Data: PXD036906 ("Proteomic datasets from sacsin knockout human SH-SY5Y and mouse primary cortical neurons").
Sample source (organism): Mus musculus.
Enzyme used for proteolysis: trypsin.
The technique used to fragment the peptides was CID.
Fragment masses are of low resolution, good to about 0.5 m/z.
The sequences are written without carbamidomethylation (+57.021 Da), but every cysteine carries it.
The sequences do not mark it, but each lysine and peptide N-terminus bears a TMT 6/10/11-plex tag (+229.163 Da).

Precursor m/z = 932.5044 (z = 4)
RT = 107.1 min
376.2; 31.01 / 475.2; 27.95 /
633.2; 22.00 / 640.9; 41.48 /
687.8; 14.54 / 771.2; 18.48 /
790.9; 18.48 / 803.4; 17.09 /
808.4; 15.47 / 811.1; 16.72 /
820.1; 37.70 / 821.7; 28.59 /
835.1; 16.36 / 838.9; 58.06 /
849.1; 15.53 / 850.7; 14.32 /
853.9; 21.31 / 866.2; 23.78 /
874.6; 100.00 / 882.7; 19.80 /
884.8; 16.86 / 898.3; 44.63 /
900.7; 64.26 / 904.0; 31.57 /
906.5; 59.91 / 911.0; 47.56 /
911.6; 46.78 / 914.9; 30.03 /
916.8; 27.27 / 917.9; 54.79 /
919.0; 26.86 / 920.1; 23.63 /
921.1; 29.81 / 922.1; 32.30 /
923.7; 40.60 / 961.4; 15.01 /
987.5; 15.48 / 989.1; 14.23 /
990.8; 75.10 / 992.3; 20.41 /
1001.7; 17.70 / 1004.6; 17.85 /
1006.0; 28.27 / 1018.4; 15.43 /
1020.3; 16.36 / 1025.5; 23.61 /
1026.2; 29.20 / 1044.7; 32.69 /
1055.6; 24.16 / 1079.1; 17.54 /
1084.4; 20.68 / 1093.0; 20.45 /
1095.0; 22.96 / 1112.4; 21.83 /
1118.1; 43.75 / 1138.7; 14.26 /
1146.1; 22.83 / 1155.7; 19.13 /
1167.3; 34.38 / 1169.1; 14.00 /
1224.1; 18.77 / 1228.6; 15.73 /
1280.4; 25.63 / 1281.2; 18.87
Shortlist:
- MLVTFPAQYPNNAAPSFQFINPTTITSAVK (confidence 0.90)
Precursor mass error: -0.3 ppm
Bond coverage: 5 of 29
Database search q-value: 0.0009
Protein match: GATOR2 complex protein WDR59 (Wdr59, Q8C0M0)
Position in protein: 429-458
Organism: Mus musculus
Neutral mass: 3725.988 Da
Peak annotations: y1 = 376.2, y16++ = 990.8, y17++ = 1026.2, y21++ = 1224.1, b5 = 821.7, b6-H2O = 900.7, y2 or y7++ = 475.2